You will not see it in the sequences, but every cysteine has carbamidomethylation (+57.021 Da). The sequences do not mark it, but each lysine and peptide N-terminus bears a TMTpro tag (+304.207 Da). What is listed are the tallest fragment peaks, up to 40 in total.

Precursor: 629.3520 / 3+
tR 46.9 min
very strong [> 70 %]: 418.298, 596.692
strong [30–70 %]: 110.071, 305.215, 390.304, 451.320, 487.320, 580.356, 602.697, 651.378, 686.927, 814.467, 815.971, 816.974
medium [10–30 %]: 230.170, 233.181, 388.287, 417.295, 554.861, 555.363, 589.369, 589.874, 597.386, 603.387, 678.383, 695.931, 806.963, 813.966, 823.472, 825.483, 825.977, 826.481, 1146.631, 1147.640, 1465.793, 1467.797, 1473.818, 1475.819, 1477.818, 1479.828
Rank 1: IS(ph)PGSGPGEIRK - 65%
Measured neutral mass: 1885.034 Da
Ion assignments:
mz,ion
451.320,y1
651.378,y10++
418.298,b1
487.320,b2-H3PO4
390.304,a1
596.692,precursor-H3PO4+++
305.215,cleaved tag

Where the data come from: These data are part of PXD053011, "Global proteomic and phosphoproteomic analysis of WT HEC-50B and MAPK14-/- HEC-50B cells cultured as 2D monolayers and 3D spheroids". Sample source (organism): Homo sapiens. Recorded for this sample: strain: HEC-50B; material: cells; time: 12 days culture; extract: phosphopeptides (Fe-NTA enrichment); mixed conditions: wild type and MAPK14 knockout, 2D monolayer and 3D spheroid; fraction: 1. Protein cleavage by trypsin. Fragmentation: HCD; instrument: Orbitrap Exploris 480.